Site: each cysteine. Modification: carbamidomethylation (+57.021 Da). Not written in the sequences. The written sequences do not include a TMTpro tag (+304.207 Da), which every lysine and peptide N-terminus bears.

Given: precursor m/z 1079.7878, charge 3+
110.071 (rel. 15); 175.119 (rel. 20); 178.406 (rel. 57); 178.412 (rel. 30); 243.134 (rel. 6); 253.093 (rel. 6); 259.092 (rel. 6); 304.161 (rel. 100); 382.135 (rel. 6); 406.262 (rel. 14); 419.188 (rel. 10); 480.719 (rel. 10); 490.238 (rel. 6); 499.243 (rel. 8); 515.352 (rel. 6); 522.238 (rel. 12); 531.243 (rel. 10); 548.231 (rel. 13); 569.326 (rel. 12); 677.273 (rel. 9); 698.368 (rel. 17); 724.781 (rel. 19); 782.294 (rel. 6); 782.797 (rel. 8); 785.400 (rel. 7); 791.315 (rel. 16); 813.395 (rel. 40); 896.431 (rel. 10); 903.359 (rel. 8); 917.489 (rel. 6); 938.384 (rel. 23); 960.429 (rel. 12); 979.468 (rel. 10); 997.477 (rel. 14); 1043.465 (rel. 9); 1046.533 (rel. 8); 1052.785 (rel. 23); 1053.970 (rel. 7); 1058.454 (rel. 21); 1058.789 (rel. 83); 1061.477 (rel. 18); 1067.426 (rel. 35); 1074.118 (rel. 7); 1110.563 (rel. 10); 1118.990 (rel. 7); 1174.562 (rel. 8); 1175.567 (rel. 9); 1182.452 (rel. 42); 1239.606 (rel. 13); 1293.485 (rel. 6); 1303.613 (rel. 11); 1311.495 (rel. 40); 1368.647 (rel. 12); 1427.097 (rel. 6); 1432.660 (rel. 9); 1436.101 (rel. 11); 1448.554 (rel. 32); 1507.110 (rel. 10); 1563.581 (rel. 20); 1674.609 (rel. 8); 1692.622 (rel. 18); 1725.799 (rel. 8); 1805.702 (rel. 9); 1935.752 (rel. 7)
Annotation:
ion	m/z
y1	175.12
y2	304.16
y3	419.19
y4	548.23
y5	677.27
y6	791.32
y7	938.38
y8	1067.43
y9	1182.45
y10	1311.50
y11	1448.55
y11++	724.78
y12	1563.58
y12++	782.29
y13	1692.62
y14	1805.70
y14++	903.36
b1	406.26
b2	569.33
b3	698.37
b4	813.40
b5	960.43
b6	1061.48
b7	1174.56
b8	1303.61
y10-H2O	1293.49
y13-H2O	1674.61
b5-CH4SO	896.43
b6-CH4SO	997.48
b6-H2O	1043.47
b7-CH4SO	1110.56
b8-CH4SO	1239.61
b9-CH4SO	1368.65
b12-CH4SO	1725.80
a4	785.40
precursor-CH4SO+++	1058.45
precursor-NH3+++	1074.12
internal-LE	243.13
internal-DH	253.09
internal-EE	259.09
internal-EDH	382.14
immonium H	110.07
y12++ isotope	782.80
b7 isotope	1175.57
Proposed peptide: TYEDM[Oxidation]TLEELEDHEDEFNEEDER [0.99]
Modifications: oxidation on M5; Theoretical neutral mass: 3236.3424 Da; Precursor error: -0.3 ppm; Backbone bonds with an ion: 22 of 22; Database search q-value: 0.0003; Organism: Homo sapiens; Measured neutral mass: 3236.342 Da; Residues the ladder does not order: none

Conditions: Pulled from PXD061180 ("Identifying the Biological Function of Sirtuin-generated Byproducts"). Organism: Homo sapiens. Experimental condition: strain: HCT116; material: cell lysate; extract: soluble fraction after 48-58 °C heat gradient; multiplexed treatments: water control, O-acetyl-ADP-ribose, ADP-ribose, nicotinamide, NAD, AMP (1 mM each). Digest: trypsin. The measurements used Orbitrap Fusion Lumos as the mass spectrometer and HCD for fragmentation.